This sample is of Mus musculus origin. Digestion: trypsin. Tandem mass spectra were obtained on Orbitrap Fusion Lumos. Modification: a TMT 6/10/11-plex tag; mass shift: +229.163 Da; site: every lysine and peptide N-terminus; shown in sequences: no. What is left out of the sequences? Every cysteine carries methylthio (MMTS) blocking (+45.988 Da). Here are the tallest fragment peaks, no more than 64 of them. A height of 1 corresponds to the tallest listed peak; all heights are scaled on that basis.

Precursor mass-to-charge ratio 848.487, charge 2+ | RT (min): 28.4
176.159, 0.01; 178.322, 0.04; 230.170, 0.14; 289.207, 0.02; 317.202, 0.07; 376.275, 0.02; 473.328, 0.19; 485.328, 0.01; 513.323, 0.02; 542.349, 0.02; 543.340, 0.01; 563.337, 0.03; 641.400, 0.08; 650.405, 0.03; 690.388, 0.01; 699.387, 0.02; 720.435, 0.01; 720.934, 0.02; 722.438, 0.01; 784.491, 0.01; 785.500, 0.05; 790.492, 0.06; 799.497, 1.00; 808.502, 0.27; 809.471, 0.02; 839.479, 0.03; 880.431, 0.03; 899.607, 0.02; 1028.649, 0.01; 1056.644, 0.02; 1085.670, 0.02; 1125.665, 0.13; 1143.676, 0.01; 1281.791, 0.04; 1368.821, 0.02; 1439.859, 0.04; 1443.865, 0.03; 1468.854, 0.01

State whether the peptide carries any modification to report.
Yes, report phosphorylation on S7.

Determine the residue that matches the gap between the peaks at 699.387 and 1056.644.
A residue mass of 357.258, that of lysine (K) with a TMT 6/10/11-plex tag, matches the observed gap of 357.257.

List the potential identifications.
SPVGEKS(ph)PK
Match confidence: 99%
Other possibilities: none close

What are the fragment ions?
p-H3PO4^2 = 799.497, y2 = 473.328, intact tag = 230.170, b7-H3PO4 = 1125.665, y8-H3PO4^2 = 641.400, b1 = 317.202, y8-H3PO4 = 1281.791, b7-H3PO4^2 = 563.337, p-H2O^2 = 839.479, b5 = 699.387, y6-H3PO4 = 1085.670, y1 = 376.275, a1 = 289.207, b6 = 1056.644, y4-H3PO4 = 899.607, b3 = 513.323, y3-H3PO4 = 542.349, y8^2 = 690.388, y5-H3PO4 = 1028.649, y6-H3PO4^2 = 543.340, a3 = 485.328